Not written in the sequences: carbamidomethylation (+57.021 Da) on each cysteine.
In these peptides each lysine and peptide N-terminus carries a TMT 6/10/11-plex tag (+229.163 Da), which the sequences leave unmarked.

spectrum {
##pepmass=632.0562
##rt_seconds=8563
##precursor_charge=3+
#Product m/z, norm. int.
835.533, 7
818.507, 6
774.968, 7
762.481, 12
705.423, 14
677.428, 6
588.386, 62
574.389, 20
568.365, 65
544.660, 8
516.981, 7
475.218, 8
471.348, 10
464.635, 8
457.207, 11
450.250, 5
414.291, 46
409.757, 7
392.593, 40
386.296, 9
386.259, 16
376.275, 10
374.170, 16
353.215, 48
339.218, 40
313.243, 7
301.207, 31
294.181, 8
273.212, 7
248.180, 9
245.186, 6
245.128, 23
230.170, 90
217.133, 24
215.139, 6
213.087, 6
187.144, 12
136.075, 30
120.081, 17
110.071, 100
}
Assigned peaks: 245.19 (y2); 301.21 (b1); 414.29 (b2); 568.37 (b4); 705.42 (b5); 353.22 (b5^2); 818.51 (b6); 409.76 (b6^2); 588.39 (b7^2); 774.97 (b10^2); 273.21 (a1); 386.30 (a2); 677.43 (a5); 187.14 (TL-28 internal); 215.14 (TL internal); 217.13 (PF-28 internal); 245.13 (PF internal); 374.17 (PFE internal); 471.35 (LK internal); 475.22 (PFET internal); 762.48 (PGHLK internal); 110.07 (imm(H)); 120.08 (imm(F)); 230.17 (intact tag)
Peptide: ALPGHLKPFETLL - confident, 99%
Mods: only the fixed ones; Cleavages seen: 8 of 12; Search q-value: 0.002; Cleavage: one end was not made by the enzyme

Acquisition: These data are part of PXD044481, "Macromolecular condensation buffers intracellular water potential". Derived from Mus musculus. Experimental condition: material: primary lung fibroblasts; tmt channels: control, hypoosmotic, hyperosmotic, low temperature, high temperature (duplicates) mixed in one run. Digest: trypsin. Fragment spectra were generated by HCD and measured on Q Exactive.